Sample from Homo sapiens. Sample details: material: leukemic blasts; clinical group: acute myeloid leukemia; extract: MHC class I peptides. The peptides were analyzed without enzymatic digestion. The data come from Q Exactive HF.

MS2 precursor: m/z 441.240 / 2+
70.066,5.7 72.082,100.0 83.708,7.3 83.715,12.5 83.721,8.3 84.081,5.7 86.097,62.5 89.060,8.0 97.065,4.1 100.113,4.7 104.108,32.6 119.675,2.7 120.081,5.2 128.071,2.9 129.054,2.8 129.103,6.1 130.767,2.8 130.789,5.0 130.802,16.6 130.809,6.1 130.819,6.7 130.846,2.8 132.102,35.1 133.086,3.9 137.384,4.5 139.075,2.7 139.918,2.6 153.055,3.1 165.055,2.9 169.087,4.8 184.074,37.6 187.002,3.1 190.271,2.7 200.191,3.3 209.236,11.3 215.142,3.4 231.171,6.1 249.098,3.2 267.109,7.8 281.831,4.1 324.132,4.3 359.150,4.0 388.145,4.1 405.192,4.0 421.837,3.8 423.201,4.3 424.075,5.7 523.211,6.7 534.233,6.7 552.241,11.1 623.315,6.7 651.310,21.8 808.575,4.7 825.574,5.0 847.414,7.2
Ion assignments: y1 +L = 132.10, y2 +V = 231.17, b2 +EH = 267.11, b3 +G = 324.13, b4 +V = 423.20, b5 +E = 552.24, b6 +V = 651.31, b2-H2O = 249.10, b4-H2O = 405.19, b5-H2O = 534.23, a6 = 623.32, immonium V = 72.08, immonium L/I = 86.10
First choice: EHGVEVVL
How sure: very high, 99%
Other contenders: none in contention
Modified residues: none | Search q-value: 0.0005 | Protein match: SH2 domain-containing protein 3C (SH2D3C, Q8N5H7) | Location: 770-777 | Taxon: Homo sapiens | Observed mass: 880.465 Da | Stretches of unproven order: E1-H2